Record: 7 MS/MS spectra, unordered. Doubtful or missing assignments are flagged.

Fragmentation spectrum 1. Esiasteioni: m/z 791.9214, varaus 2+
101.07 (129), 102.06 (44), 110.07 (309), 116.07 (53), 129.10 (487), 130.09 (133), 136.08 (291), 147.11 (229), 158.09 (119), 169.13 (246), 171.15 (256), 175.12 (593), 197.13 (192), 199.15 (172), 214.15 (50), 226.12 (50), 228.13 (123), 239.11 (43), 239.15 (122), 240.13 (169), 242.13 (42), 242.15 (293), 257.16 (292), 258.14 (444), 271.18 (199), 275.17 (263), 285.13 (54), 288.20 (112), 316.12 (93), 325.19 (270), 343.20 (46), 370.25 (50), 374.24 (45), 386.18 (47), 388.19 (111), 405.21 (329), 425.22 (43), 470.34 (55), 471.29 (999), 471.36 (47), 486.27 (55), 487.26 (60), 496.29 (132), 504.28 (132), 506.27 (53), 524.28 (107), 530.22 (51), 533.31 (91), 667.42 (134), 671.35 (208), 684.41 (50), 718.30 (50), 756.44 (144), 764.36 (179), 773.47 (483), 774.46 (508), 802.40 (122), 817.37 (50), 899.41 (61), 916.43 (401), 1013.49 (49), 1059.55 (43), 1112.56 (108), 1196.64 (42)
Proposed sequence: VVSTHFMNPVPVQK (99%)
Modified residues: none; Calculated monoisotopic mass: 1581.8337 Da; Precursor mass error: -3.5 ppm; From protein: 3-hydroxybutyryl CoA dehydrogenase (NCU09553, Q7S2A8)
Labelled peaks:
- imm Q, 101.07
- imm H, 110.07
- y(1)-H2O, 129.10
- y(1)-NH3, 130.09
- y(1), 147.11
- a(2), 171.15
- b(2), 199.15
- y(2)-H2O, 257.16
- y(2)-NH3, 258.14
- y(2), 275.17
- internal PVQ, 325.19
- y(3), 374.24
- internal THF, 386.18
- internal VSTH, 425.22
- y(4), 471.29
- b(5)-H2O, 506.27
- b(5), 524.28
- internal HFMN, 530.22
- y(6), 667.42
- b(6), 671.35
- b(7), 802.40
- b(8)-NH3, 899.41
- b(8), 916.43
- b(9), 1013.49
- y(9), 1059.55
- b(10), 1112.56
- y(10), 1196.64

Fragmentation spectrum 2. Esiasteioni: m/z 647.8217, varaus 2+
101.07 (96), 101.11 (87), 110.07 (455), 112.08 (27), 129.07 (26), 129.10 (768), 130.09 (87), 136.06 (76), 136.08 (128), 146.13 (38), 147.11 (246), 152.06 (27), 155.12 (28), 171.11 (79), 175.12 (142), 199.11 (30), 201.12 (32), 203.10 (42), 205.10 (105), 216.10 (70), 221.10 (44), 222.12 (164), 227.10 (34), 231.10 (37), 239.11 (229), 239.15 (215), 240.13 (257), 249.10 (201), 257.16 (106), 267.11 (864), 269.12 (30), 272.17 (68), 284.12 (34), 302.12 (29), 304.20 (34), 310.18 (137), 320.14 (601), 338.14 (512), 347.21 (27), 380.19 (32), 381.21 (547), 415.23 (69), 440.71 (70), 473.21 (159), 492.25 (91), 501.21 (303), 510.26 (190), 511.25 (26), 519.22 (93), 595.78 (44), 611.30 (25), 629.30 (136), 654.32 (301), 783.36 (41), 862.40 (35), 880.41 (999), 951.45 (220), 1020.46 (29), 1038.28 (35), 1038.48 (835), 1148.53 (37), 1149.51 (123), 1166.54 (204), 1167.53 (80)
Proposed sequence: KQSAPEGSYTAR (99%)
Modified residues: none; Calculated monoisotopic mass: 1293.6313 Da; Precursor mass error: -1.9 ppm; From protein: Histidine biosynthesis trifunctional protein (his-3, P07685)
Labelled peaks:
- imm Q, 101.07
- a(1), 101.11
- imm Y, 136.08
- y(1), 175.12
- b(2)-H2O, 239.15
- b(2)-NH3, 240.13
- b(2), 257.16
- internal PEG, 284.12
- y(3), 347.21
- b(4), 415.23
- y(8)(2+), 440.71
- y(6), 654.32
- y(7), 783.36
- y(8)-H2O, 862.40
- y(8), 880.41
- y(9), 951.45
- y(10), 1038.48
- y(11)-H2O, 1148.53
- y(11)-NH3, 1149.51
- y(11), 1166.54

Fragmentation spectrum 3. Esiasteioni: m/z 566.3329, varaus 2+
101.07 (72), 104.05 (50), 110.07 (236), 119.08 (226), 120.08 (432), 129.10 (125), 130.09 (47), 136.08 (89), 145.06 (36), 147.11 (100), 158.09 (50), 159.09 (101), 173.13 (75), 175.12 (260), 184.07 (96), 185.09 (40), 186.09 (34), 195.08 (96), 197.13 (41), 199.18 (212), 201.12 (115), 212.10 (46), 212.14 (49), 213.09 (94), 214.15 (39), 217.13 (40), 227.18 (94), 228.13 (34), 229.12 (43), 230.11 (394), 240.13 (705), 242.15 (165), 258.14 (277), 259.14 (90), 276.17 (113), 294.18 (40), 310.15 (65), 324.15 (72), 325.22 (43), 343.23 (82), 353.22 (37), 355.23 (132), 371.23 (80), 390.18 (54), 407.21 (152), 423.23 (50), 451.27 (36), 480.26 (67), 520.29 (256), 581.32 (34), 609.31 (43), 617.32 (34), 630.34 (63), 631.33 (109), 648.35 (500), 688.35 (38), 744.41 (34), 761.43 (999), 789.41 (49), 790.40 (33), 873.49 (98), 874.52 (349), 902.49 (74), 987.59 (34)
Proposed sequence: GSLILQLMTR (99%)
Modified residues: none; Calculated monoisotopic mass: 1130.6482 Da; Precursor mass error: +2.7 ppm; From protein: dynamin GTPase (NCU09808, Q7SDJ3)
Labelled peaks:
- imm Q, 101.07
- imm M, 104.05
- b(2), 145.06
- y(1)-NH3, 158.09
- internal SL-CO, 173.13
- y(1), 175.12
- internal LI-CO, 199.18
- internal SL, 201.12
- internal LQ-CO, 214.15
- internal LI, 227.18
- b(3)-H2O, 240.13
- internal LQ, 242.15
- b(3), 258.14
- y(2)-NH3, 259.14
- y(2), 276.17
- a(4), 343.23
- b(4)-H2O, 353.22
- internal ILQ, 355.23
- b(4), 371.23
- y(3)-NH3, 390.18
- y(3), 407.21
- y(4), 520.29
- y(5)-H2O, 630.34
- y(5)-NH3, 631.33
- y(5), 648.35
- y(6)-NH3, 744.41
- y(6), 761.43
- y(7), 874.52

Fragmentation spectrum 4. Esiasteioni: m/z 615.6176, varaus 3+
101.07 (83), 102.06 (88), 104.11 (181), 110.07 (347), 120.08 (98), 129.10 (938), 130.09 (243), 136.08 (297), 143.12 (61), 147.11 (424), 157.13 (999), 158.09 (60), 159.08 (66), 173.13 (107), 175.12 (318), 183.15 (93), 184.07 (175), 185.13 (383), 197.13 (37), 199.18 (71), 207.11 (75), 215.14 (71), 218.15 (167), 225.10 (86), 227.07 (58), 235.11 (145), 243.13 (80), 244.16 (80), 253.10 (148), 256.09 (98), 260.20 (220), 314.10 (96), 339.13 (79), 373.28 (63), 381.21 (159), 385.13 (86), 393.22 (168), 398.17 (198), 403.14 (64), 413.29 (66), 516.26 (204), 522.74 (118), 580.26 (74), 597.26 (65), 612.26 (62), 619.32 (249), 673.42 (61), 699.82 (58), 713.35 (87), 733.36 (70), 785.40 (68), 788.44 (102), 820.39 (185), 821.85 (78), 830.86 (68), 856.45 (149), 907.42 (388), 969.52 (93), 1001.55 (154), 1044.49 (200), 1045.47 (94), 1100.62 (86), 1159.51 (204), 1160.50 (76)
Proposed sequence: ALEDSAVDHSSNPEAFR (99%)
Modified residues: none; Calculated monoisotopic mass: 1843.8337 Da; Precursor mass error: -1.5 ppm; From protein: T-complex protein 1 subunit beta (NCU02207, Q7S465)
Labelled peaks:
- imm E, 102.06
- imm H, 110.07
- imm F, 120.08
- a(2), 157.13
- y(1)-NH3, 158.09
- y(1), 175.12
- b(2), 185.13
- y(3), 393.22
- internal EDSA, 403.14
- y(9)(2+), 522.74
- y(10)(2+), 580.26
- y(5), 619.32
- y(13)-H2O(2+), 699.82
- y(6), 733.36
- y(7), 820.39
- y(15)-H2O(2+), 821.85
- y(15)(2+), 830.86
- y(8), 907.42
- y(9), 1044.49
- y(10), 1159.51

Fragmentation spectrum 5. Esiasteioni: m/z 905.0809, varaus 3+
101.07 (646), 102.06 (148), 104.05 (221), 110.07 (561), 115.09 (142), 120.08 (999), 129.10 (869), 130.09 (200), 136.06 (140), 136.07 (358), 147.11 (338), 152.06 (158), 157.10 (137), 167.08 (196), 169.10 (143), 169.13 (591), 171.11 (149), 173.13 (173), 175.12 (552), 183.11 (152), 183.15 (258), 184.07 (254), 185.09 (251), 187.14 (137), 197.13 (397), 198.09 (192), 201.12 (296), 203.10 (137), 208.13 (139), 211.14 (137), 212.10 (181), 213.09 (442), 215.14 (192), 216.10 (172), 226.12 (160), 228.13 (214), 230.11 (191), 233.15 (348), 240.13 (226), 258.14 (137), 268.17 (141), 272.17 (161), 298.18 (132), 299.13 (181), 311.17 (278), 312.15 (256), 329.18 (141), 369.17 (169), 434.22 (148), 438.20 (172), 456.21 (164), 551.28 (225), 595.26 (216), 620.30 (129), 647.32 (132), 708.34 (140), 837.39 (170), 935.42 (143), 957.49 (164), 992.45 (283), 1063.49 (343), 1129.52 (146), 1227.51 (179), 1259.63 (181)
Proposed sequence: RSS[Phospho]AILESMGDLNPVAGPSMWASEK (50%) / RS[Phospho]SAILESMGDLNPVAGPSMWASEK (45%)
From protein: RGS domain-containing protein (NCU08343, Q7SGS0)
Labelled peaks (best match):
- imm E, 102.06
- imm M, 104.05
- y(1)-H2O, 129.10
- y(1)-NH3, 130.09
- y(1), 147.11
- y(2)-H2O, 258.14
- y(4), 434.22
- b(5), 595.26
- y(5), 620.30
- b(6), 708.34
- b(7), 837.39
- y(8), 935.42
- b(9)-H3PO4, 957.49
- y(9), 992.45
- y(10), 1063.49
- b(11)-H3PO4, 1129.52
- b(11), 1227.51
- y(12), 1259.63

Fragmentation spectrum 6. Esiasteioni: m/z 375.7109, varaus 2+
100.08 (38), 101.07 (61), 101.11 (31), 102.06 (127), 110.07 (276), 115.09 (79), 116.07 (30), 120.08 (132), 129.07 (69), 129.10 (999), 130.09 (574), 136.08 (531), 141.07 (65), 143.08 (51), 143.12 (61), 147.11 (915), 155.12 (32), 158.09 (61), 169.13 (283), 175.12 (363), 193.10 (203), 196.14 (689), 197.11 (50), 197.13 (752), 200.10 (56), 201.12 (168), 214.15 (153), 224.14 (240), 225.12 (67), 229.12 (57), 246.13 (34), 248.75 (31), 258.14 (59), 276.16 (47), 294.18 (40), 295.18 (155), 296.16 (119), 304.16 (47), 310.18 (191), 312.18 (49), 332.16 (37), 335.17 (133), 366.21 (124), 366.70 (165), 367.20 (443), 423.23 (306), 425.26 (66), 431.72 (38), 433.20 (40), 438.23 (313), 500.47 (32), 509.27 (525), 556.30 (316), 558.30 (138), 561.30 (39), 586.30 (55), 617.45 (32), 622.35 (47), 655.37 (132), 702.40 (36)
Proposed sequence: QLAAGYK (99%)
Modified residues: none; Calculated monoisotopic mass: 749.4072 Da; Precursor mass error: +0.1 ppm; From protein: Adenylosuccinate synthetase (NCU09789, Q7S604)
Labelled peaks:
- a(1), 101.07
- imm K, 101.11
- internal AA-CO, 115.09
- internal AG, 129.07
- y(1)-H2O, 129.10
- y(1)-NH3, 130.09
- imm Y, 136.08
- internal AA, 143.08
- y(1), 147.11
- internal AAG, 200.10
- a(2), 214.15
- b(2)-H2O, 224.14
- b(2)-NH3, 225.12
- b(3)-H2O, 295.18
- b(3)-NH3, 296.16
- y(2), 310.18
- b(4)-H2O, 366.21
- p-H2O(2+), 366.70
- y(3), 367.20
- b(5)-H2O, 423.23
- y(4), 438.23
- y(5), 509.27
- b(6)-H2O, 586.30
- y(6), 622.35

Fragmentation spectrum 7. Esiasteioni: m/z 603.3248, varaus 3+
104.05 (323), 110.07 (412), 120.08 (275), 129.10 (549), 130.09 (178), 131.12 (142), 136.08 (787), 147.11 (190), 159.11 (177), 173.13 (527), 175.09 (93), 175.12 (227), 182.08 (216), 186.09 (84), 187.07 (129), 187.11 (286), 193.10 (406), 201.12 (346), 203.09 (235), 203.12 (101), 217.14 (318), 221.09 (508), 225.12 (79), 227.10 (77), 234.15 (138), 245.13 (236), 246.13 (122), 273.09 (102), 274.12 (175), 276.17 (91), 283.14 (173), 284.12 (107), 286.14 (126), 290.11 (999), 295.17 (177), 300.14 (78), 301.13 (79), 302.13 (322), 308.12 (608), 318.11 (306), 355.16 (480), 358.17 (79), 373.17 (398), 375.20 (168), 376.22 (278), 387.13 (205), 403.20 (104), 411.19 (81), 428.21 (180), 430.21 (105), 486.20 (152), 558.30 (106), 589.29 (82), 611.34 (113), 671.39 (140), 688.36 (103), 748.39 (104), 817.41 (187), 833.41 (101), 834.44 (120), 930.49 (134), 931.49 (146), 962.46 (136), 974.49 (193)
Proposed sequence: KPGQFLYPEHYTLSK (90%)
Modified residues: none; Calculated monoisotopic mass: 1806.9305 Da; Precursor mass error: +12.2 ppm; From protein: Chromosome disjunction protein 3 (NCU03065, Q7SCS6)
Labelled peaks:
- imm H, 110.07
- imm F, 120.08
- y(1)-H2O, 129.10
- y(1)-NH3, 130.09
- imm Y, 136.08
- y(1), 147.11
- y(2), 234.15
- internal PGQ, 283.14
- y(7)-H2O(2+), 430.21
- b(5), 558.30
- y(5), 611.34
- b(6), 671.39
- y(6), 748.39
- y(8), 974.49

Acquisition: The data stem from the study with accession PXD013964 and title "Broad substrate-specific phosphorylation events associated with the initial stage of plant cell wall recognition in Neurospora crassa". In terms of species, the sample is from Neurospora crassa. The proteins were cleaved with trypsin. Acquisition instrument: Q Exactive.